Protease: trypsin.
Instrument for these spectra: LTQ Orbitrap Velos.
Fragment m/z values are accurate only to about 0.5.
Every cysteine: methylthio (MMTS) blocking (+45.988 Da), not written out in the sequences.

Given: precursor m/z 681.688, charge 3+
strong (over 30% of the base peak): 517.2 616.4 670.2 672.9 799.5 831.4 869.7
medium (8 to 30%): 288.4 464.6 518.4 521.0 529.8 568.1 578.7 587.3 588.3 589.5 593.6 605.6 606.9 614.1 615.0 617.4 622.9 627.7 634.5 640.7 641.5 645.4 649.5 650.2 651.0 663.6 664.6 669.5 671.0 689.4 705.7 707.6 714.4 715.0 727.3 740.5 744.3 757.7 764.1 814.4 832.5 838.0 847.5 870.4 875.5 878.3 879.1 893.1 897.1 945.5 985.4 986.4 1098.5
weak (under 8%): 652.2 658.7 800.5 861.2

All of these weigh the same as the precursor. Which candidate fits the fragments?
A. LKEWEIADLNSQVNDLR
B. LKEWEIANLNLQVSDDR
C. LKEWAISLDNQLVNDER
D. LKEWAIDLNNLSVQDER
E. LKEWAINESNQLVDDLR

Chosen: A (LKEWEIADLNSQVNDLR).

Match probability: 99%
Peak identities: 616.4 = y5; 517.2 = y4; 799.5 = b6; 831.4 = y7; 870.4 = b7; 744.3 = y6; 985.4 = b8; 945.5 = y8; 622.9 = y11²⁺; 650.2 = b11²⁺; 878.3 = b15²⁺; 764.1 = b13²⁺; 606.9 = b10²⁺; 714.4 = b12²⁺; 518.4 = y4+i; 832.5 = y7+i; 529.8 = y9²⁺; 617.4 = y5+i; 587.3 = y10²⁺; 1098.5 = b9; 727.3 = y6-NH3; 986.4 = b8+i; 800.5 = b6+i